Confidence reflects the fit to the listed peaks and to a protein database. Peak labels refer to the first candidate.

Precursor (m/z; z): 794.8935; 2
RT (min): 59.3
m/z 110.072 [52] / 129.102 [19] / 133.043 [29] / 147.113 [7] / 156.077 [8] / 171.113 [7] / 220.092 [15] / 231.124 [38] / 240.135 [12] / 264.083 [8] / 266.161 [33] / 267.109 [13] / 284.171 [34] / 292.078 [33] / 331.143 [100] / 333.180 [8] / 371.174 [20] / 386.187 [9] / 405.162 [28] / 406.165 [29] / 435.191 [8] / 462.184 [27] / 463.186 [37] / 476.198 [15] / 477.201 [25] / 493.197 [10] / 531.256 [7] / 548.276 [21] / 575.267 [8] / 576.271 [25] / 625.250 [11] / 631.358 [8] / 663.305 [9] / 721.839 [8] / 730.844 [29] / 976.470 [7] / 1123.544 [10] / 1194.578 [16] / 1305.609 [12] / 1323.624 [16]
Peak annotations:
  147.113 y1 +K
  284.171 y2 +H
  631.358 y5 +FTV
  976.470 y8 +ETD
  1123.544 y9 +F
  1194.578 y10 +A
  1323.624 y11 +E
  730.844 y12^2+ +H
  266.161 b2 +KH
  1305.609 b11
  721.839 b12^2+ +H
  129.102 y1-18
  477.201 EAFE internal
  110.072 immonium H
Best hit: KHEAFETDFTVHK
Reliability: near certain, 99%
Also possible: -
PTMs: none; Formula: C72H105N19O22; Calculated monoisotopic mass: 1587.7682 Da; Cleavages seen: 8 of 12; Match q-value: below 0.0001; Source protein: Spectrin alpha chain, non-erythrocytic 1 (SPTAN1, Q13813); Precursor neutral mass: 1587.772 Da

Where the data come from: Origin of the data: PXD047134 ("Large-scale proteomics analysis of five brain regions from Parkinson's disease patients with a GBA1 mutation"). Sample from Homo sapiens. Experimental condition: material: brain tissue; clinical group: idiopathic Parkinson's disease. Proteins were subjected to digestion with trypsin. Acquisition details: instrument Q Exactive HF, fragmentation HCD.